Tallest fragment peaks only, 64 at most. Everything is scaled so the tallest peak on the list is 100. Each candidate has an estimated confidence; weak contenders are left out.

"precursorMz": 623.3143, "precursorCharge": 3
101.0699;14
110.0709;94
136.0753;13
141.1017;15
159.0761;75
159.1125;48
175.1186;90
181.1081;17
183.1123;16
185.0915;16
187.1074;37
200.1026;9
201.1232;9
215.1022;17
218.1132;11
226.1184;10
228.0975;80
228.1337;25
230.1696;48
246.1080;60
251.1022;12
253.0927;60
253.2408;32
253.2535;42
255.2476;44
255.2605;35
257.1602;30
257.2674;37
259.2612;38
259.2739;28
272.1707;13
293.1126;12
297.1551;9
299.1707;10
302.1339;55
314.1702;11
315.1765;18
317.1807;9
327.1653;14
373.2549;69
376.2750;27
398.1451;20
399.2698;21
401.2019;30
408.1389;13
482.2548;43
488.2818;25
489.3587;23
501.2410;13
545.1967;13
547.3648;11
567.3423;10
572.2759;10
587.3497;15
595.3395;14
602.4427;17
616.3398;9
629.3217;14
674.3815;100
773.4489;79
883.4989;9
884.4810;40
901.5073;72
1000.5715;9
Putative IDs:
#1 [TMT6plex]-HDIATDSVDIAPNDR | high
Molecular formula: C75[13C]4H127N22[15N]O29
Calculated mass: 1866.9275 Da
Error: -3.4 ppm
Matched intensity: 17%
Bonds covered: 5 of 14
Protein: Serine/threonine-protein kinase receptor (MGAL_10B078833, A0A8B6F5X5)
Measured neutral mass: 1866.921 Da
Residues whose order the peaks leave open: H1-D2, A4-I10, P12-D14
Ions assigned:
- 110.0709: imm H
- 175.1186: y1
- 230.1696: tag ion
- 482.2548: b2
- 595.3395: b3
- 501.2410: y4
- 567.3423: a3
- 572.2759: y5

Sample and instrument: In terms of species, the sample is from Mytilus galloprovincialis. Conditions of this sample: material: oocytes; multiplexed conditions: seawater control, DMSO 1.5 M, ethylene glycol 1.5 M, each cryoprotectant with flash freezing or monitored slow freezing; fraction: 1. The protease here was trypsin. The instrument used was LTQ Orbitrap Elite.